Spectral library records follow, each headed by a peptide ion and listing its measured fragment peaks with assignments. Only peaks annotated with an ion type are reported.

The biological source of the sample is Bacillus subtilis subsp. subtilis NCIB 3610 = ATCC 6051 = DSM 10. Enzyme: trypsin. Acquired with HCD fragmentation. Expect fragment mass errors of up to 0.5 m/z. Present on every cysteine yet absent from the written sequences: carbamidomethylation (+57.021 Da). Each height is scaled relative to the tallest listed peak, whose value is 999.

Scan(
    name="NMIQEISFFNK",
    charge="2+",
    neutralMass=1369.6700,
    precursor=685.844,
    mzs=[218.1, 246.1, 261.1, 342.1, 359.2, 390.2, 408.2, 555.3, 642.2, 643.3, 755.3, 884.4, 885.4, 1012.5, 1013.5, 1125.5, 1126.5],
    intensities=[998, 999, 301, 565, 567, 239, 416, 223, 419, 165, 283, 423, 153, 431, 198, 326, 205],
    annotation=["a(2)", "b(2)", "y(2)", "b(3)-17", "b(3)", "y(3)-18", "y(3)", "y(4)", "y(5)", "y(5) 13C", "y(6)", "y(7)", "y(7) 13C", "y(8)", "y(8) 13C", "y(9)", "y(9) 13C"]
)
Reliability: very high

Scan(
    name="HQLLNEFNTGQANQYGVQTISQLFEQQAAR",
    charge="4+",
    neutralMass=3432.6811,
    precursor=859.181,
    mzs=[246.1, 266.1, 445.2, 549.2, 573.2, 702.2, 703.1, 734.4, 798.4, 849.3, 882.2, 962.4, 1177.5, 1178.5],
    intensities=[194, 238, 249, 249, 371, 461, 208, 999, 192, 741, 247, 209, 455, 244],
    annotation=["y(2)", "b(2)", "y(4)", "b(9)^2", "y(5)", "y(6)", "y(6) 13C", "b(13)^2", "b(14)^2", "y(7)", "b(7)", "y(8)", "y(10)", "y(10) 13C"]
)
Reliability: very high

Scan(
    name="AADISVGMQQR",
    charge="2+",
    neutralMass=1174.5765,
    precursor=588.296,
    mzs=[258.2, 303.1, 310.2, 343.1, 371.1, 413.2, 414.2, 431.2, 458.2, 544.2, 562.2, 579.2, 619.2, 620.1, 718.3, 719.3, 805.3, 806.3, 918.4, 1033.4, 1034.5],
    intensities=[687, 74, 129, 230, 67, 63, 97, 86, 65, 98, 92, 75, 865, 217, 308, 122, 999, 294, 124, 139, 74],
    annotation=["b(3)", "y(2)", "y(5)^2", "a(4)", "b(4)", "y(3)-18", "y(3)-17", "y(3)", "b(5)", "y(4)-18", "y(4)", "precursor-18^2", "y(5)", "y(5) 13C", "y(6)", "y(6) 13C", "y(7)", "y(7) 13C", "y(8)", "y(9)", "y(9) 13C"]
)
Reliability: very high

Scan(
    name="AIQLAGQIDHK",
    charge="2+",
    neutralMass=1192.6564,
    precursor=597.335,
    mzs=[284.2, 295.2, 296.1, 313.2, 349.2, 381.2, 399.1, 426.2, 505.4, 512.2, 640.2, 679.2, 697.3, 698.2, 768.2, 769.2, 863.4, 864.3, 881.4, 882.5, 893.3, 1009.5],
    intensities=[738, 67, 90, 999, 67, 133, 231, 176, 80, 182, 126, 77, 589, 180, 772, 246, 114, 73, 741, 141, 189, 174],
    annotation=["y(2)", "b(3)-18", "b(3)-17", "b(3)", "y(6)^2", "y(3)-18", "y(3)", "b(4)", "y(9)^2", "y(4)", "y(5)", "y(6)-18", "y(6)", "y(6) 13C", "y(7)", "y(7) 13C", "y(8)-18", "y(8)-18 13C", "y(8)", "y(8) 13C", "b(9)-17", "y(9)"]
)
Reliability: very high